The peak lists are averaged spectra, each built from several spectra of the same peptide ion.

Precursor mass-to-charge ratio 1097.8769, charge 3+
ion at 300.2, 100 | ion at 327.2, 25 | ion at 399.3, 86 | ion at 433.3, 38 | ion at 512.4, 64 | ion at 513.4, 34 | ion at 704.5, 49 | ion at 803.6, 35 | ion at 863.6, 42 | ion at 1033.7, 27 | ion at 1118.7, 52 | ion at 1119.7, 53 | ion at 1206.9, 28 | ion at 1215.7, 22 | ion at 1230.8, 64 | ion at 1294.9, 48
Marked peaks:
- y_4, 433.3
- y_7, 704.5
- y_8, 803.6
- y_12, 1230.8
- b_3, 300.2
- b_4, 399.3
- b_5, 512.4
- b_11, 1119.7
- b_24(2+), 1294.9
- y_23-NH3(2+), 1206.9
- b_8 or b_24(3+), 863.6
Peptide candidates:
- DLAVLVHDQGAM[Oxidation]IDDIDSHIENAVVATSQAK (prob. 90%)
Mods: oxidation on M12
Elemental formula: C139H227N39O51S
Monoisotopic mass: 3290.6089 Da
Matched intensity: 79%
Backbone bonds with an ion: 8 of 30
Residues whose order the peaks leave open: D1-A3, V6-A11, M12-H19, I20-A23, V25-T27, S28-K31

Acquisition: The sample was taken from Zea mays. Fragmentation used: HCD. Fragment m/z values are accurate only to about 0.5.